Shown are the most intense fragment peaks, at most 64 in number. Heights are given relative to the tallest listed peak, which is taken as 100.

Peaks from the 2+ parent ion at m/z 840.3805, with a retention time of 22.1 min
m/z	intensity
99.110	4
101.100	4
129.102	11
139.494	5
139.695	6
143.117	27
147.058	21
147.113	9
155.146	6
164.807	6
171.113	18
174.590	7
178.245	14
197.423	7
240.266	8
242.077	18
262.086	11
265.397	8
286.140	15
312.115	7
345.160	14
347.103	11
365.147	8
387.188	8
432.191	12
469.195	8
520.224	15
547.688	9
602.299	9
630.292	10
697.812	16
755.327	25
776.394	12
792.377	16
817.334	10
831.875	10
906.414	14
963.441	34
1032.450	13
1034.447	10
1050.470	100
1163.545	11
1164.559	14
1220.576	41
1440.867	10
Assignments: 129.102 -> y1-18, 143.117 -> a2, 147.113 -> y1, 171.113 -> b2, 286.140 -> b3, 345.160 -> int. C[Propionamide]GI, 347.103 -> int. DC[Propionamide]G, 387.188 -> y3-18, 432.191 -> int. C[Propionamide]GIS, 520.224 -> y4, 602.299 -> a6, 630.292 -> b6, 697.812 -> y13^2, 755.327 -> y14^2, 792.377 -> y7, 831.875 -> prec-17^2, 906.414 -> y8, 963.441 -> y9, 1032.450 -> b11, 1050.470 -> y10, 1163.545 -> y11, 1164.559 -> y11 iso1, 1220.576 -> y12
ID: GLDC[Propionamide]GISGNSGKDEEK [90%]
Modifications: propionamide on C4; Molecular formula: C66H110N20O29S; Precursor mass error: -0.2 ppm; Matched intensity: 70%; Backbone bonds with an ion: 11 of 15; Stretches of unproven order: G1-L2, S10-G11, D13-E15

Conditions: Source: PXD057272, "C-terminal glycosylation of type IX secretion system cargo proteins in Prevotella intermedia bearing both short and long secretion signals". Sample organism: Prevotella intermedia ATCC 25611 = DSM 20706. Sample details: strain: ATCC 25611; medium: brain-heart infusion and tryptic soy broth with hemin, vitamin K and cysteine; time: 24 h growth. Digestion was done with trypsin. Acquired on Orbitrap Fusion Lumos.